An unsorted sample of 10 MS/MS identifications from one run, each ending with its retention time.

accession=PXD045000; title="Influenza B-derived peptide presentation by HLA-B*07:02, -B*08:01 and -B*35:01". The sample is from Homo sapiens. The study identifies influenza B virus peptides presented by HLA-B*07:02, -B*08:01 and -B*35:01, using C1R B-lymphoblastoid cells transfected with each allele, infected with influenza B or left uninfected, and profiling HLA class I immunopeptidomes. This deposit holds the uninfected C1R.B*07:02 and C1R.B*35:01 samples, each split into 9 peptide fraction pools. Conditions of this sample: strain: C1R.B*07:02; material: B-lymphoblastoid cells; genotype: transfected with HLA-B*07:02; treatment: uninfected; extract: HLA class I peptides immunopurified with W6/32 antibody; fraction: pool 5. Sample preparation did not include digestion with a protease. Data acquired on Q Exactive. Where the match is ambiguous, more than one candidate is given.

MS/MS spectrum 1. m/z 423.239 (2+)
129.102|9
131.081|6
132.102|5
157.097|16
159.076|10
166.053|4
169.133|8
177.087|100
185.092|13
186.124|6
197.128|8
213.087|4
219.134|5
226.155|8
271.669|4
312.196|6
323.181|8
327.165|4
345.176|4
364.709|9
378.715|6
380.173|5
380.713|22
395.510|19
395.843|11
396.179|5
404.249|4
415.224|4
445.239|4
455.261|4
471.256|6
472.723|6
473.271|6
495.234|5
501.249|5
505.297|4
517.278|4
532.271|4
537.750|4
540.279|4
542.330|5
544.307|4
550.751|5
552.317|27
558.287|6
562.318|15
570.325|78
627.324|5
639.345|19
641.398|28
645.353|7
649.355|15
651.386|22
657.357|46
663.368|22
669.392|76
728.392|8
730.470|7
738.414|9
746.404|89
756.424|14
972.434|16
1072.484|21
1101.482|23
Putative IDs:
#1 VPKSASVSA, 0.98
Peak annotations: y2 177.087 | y8 746.404 | b6 570.325 | b7 669.392 | a7 641.398 | b6-H2O 552.317 | b7-H2O 651.386 | y7 649.355 | b8 756.424 | y2-H2O 159.076 | b8-H2O 738.414 | PK internal 226.155 | b2 197.128 | y8-H2O 728.392 | a2 169.133 | PKSAS internal 471.256 | b8(2+) 378.715 | a6 542.330 | y4-H2O 345.176
Likely co-fragmented peptide: SPTGTGKSL (2+), giving y1 132.102 | b2 185.092 | y2 219.134 | y4 404.249 | y5 505.297 | y6 562.318 | y7 663.368
Elution time: 20.6 minutes

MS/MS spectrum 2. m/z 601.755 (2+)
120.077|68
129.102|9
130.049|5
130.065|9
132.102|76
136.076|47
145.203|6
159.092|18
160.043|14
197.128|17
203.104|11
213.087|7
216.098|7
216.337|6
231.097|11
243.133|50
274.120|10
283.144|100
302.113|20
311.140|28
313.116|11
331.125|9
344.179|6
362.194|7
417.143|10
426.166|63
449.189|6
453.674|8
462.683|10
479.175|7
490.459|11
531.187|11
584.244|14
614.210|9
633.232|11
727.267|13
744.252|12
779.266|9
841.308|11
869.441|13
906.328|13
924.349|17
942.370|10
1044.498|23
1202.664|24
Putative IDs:
#1 FYDWDNTEL, 0.99
Peak annotations: a2 283.144 | y1 132.102 | b3 426.166 | y2-H2O 243.133 | Imm-Y 136.076 | b2 311.140 | DW internal 302.113 | Imm-W 159.092 | b7-H2O 924.349 | b5 727.267 | DNT-H2O internal 313.116 | TE-CO internal 203.104 | DWDN internal 531.187 | TE internal 231.097 | b6 841.308 | b7 942.370 | DWD internal 417.143 | DW-CO internal 274.120 | DNT internal 331.125 | y3 362.194 | TE-H2O internal 213.087 | NT internal 216.098 | y3-H2O 344.179
Elution time: 70.7 minutes

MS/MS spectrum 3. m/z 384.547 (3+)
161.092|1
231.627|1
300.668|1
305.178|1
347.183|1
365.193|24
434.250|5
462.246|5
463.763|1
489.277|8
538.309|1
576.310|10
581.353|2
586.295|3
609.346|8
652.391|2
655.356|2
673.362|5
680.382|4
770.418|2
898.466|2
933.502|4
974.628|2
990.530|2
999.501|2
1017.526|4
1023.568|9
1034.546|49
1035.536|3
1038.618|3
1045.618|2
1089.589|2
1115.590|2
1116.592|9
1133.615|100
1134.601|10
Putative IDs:
#1 QPRPPSNRTV, 0.99
Peak annotations: b9 1034.546 | b3-NH3 365.193 | y5 576.310 | y9 1023.568 | y4 489.277 | y6 673.362 | b4-NH3 462.246 | b8 933.502 | b9-NH3 1017.526 | y6-H2O 655.356 | y7 770.418 | y8(2+) 463.763 | b4-NH3(2+) 231.627
Elution time: 19.8 minutes

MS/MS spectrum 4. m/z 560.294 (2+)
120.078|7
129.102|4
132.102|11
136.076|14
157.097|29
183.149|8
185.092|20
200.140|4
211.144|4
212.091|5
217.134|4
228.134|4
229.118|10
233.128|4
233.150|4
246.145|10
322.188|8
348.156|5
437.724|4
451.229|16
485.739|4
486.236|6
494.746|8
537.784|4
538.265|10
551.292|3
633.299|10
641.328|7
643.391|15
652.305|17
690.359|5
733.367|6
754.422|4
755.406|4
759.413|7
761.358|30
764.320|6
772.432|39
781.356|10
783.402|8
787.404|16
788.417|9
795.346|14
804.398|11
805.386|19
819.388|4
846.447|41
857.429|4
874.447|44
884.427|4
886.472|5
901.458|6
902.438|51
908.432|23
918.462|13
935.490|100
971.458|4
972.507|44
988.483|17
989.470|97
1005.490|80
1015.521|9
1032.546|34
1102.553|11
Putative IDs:
#1 SPYERQLNL, 0.99
Peak annotations: y7 935.490 | b7 874.447 | a7 846.447 | y6 772.432 | y8 1032.546 | b6 761.358 | a2 157.097 | b2 185.092 | b8 988.483 | y5 643.391 | Imm-Y 136.076 | y7-NH3 918.462 | y1 132.102 | y2-NH3 229.118 | b5 633.299 | y2 246.145 | y8-NH3 1015.521 | b8(2+) 494.746 | b8-NH3(2+) 486.236 | a6 733.367 | b3 348.156 | y2-H2O 228.134 | b8-H2O(2+) 485.739 | y6-H2O 754.422 | b7(2+) 437.724 | b8-NH3 971.458 | y6-NH3 755.406 | precursor-H2O(2+) 551.292
Elution time: 37.9 minutes

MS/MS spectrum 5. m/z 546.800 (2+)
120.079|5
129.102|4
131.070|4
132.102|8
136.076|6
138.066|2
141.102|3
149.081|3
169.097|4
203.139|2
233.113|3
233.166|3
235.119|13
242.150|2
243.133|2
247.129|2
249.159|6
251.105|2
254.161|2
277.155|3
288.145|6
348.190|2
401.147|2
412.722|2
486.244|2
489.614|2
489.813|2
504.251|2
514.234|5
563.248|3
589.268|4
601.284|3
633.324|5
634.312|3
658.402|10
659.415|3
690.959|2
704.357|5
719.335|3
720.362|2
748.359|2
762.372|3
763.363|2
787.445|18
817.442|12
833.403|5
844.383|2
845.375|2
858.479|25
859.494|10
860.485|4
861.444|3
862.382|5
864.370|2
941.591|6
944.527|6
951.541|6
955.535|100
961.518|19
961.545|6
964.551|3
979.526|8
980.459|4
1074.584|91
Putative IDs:
#1 HPAEWRLAL, 0.99
Peak annotations: y8 955.535 | y7 858.479 | y6 787.445 | b2 235.119 | y5 658.402 | y1 132.102 | b3-H2O 288.145 | PA internal 169.097 | PA-CO internal 141.102 | y2 203.139
Elution time: 42.4 minutes

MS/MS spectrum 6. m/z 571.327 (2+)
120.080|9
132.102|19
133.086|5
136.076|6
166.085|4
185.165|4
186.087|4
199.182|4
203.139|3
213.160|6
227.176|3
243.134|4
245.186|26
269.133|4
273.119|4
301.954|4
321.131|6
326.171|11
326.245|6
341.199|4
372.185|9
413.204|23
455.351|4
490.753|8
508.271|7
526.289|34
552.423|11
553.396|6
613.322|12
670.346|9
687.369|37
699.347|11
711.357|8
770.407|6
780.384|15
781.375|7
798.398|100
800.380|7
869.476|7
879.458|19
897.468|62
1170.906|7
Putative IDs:
#1 SPIDISGQVIL, 0.99
Peak annotations: b8 798.398 | b9 897.468 | b5 526.289 | y2 245.186 | b4 413.204 | y1 132.102 | b9-H2O 879.458 | b8-H2O 780.384 | b6 613.322 | PID internal 326.171 | b7 670.346 | b5-H2O 508.271 | b8-NH3 781.375 | a9 869.476 | VI internal 213.160 | a8 770.407 | y3-H2O 326.245 | GQ internal 186.087 | SGQ internal 273.119 | VI-CO internal 185.165 | y2-H2O 227.176
Elution time: 72.3 minutes

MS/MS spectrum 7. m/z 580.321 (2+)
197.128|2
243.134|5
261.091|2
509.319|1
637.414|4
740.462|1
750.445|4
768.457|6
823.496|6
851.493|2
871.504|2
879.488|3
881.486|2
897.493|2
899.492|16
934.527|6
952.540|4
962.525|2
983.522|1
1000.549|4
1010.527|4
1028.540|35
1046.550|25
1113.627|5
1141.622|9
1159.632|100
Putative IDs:
#1 [-17.0265]-QIRKKMMEI, 0.99
Peak annotations: precursor 1159.632 | b8 1028.540 | b7 899.492 | b6 768.457 | y2-H2O 243.134 | b5 637.414 | b8-H2O 1010.527 | b6-H2O 750.445 | a8 1000.549 | a7 871.504 | b7-H2O 881.486 | a2 197.128 | b4 509.319 | a6 740.462
Elution time: 32.3 minutes

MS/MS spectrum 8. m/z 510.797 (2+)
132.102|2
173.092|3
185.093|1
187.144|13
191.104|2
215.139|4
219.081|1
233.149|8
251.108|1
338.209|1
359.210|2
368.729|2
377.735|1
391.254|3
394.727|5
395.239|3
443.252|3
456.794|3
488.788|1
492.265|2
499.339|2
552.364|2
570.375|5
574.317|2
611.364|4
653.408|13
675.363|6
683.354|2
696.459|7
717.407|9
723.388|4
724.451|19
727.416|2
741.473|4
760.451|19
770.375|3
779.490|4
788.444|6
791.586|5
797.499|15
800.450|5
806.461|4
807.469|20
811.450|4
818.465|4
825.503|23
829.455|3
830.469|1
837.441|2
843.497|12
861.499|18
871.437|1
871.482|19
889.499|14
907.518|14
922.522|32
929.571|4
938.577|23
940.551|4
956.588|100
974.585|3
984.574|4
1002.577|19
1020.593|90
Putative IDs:
#1 TIRKAM[+15.9949]ATL, 0.99
Peak annotations: precursor 1020.593 | b8-CH4SO 825.503 | b8-H2O 871.482 | b7-CH4SO 724.451 | a7 760.451 | a8 861.499 | b8 889.499 | a2 187.144 | b6-CH4SO 653.408 | b6 717.407 | y2 233.149 | b7 788.444 | b7(2+) 394.727 | b5 570.375 | b2 215.139 | y7 806.461 | b6(2+) 359.210 | y1 132.102 | b4 499.339 | b5-H2O 552.364
Elution time: 21.4 minutes

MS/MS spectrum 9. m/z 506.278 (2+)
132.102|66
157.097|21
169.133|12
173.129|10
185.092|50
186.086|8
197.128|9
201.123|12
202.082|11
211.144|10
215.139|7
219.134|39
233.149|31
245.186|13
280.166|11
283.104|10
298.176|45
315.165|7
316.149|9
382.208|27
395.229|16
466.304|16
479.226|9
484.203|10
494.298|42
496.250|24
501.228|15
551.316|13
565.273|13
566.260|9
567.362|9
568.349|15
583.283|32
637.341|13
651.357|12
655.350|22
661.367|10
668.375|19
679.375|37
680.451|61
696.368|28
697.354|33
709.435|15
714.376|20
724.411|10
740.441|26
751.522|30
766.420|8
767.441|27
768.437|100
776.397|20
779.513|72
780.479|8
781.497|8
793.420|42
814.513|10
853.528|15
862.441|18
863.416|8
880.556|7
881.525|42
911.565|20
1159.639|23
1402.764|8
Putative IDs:
#1 SPLPVGQNSL, 0.99
Peak annotations: y1 132.102 | b2 185.092 | b3 298.176 | b5 494.298 | b8 793.420 | y2 219.134 | b7 679.375 | y7-NH3 697.354 | PVGQNS internal 583.283 | y7-H2O 696.368 | PVGQ internal 382.208 | PVGQN internal 496.250 | a2 157.097 | y7 714.376 | b8-NH3 776.397 | b9-H2O 862.441 | a5 466.304 | b4 395.229 | y5-NH3 501.228 | b6 551.316 | PV-CO internal 169.133 | y2-H2O 201.123 | b3-H2O 280.166 | NS internal 202.082 | PL internal 211.144 | b7-H2O 661.367 | y3-NH3 316.149 | PV internal 197.128 | GQ internal 186.086 | y3-H2O 315.165
Elution time: 50.4 minutes

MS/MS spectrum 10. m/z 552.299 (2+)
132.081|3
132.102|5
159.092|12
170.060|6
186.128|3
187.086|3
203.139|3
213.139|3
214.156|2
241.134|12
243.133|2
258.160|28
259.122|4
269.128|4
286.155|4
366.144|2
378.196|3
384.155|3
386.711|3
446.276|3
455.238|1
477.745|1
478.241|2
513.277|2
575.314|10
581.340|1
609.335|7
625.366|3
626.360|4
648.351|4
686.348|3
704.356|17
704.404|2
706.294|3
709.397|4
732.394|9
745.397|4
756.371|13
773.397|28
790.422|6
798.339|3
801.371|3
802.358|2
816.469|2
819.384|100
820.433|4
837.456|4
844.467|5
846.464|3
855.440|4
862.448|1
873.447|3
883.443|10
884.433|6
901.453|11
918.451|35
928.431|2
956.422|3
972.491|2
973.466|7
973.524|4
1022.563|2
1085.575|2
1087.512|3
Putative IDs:
#1 QIRDIM[+15.9949]QAL, 0.99
Peak annotations: b6 773.397 | b6-NH3 756.371 | b7 901.453 | b7-H2O 883.443 | b5-NH3 609.335 | b7-NH3 884.433 | y1 132.102 | b7-CH4SO 837.456 | b6-CH4SO 709.397 | b5 626.360 | a6 745.397 | b6-H2O(2+) 378.196 | y2 203.139 | b4 513.277 | b8 972.491 | a2 214.156 | b8-H2O(2+) 477.745 | y7 862.448
Elution time: 38.4 minutes